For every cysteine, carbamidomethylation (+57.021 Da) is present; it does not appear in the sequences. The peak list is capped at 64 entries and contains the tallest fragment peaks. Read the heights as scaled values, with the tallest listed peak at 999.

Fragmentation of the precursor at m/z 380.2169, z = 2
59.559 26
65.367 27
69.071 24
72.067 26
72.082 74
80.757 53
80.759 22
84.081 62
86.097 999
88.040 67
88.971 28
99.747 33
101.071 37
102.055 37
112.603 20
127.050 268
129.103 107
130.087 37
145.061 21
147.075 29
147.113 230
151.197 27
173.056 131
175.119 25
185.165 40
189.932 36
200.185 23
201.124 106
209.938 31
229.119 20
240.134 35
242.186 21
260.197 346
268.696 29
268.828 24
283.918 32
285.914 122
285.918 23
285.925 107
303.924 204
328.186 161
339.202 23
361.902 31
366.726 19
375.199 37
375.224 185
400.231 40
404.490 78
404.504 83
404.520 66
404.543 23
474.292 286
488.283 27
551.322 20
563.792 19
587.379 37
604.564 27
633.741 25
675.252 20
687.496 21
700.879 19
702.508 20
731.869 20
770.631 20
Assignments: y1 at 147.113, y2 at 260.197, y3 at 375.224, y4 at 474.292, y5 at 587.379, b2 at 173.056, y1-H2O at 129.103, y1-NH3 at 130.087, y2-H2O at 242.186, a2 at 145.061, internal DI-CO at 201.124, internal DI at 229.119, internal DIV at 328.186, V immonium at 72.082, K-NH3 immonium at 84.081, L/I immonium at 86.097, D immonium at 88.040
Best candidate: GDIVDIK, 98%
Molecular formula: C33H58N8O12
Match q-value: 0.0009
Protein: Large ribosomal subunit protein eL21 (RPL21, P46778)
Protein's organism: Homo sapiens
Measured neutral mass: 758.419 Da

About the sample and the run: Source species: Homo sapiens. Sample details: strain: U2OS expressing HA-RelA; material: HA-RelA immunoprecipitate from cell lysate; genotype: stable HA-RelA expression; extract: TiO2 phosphopeptide enrichment; medium: DMEM with 10% fetal bovine serum. Digestion protease: trypsin. Fragmentation: CID; instrument: Q Exactive HF.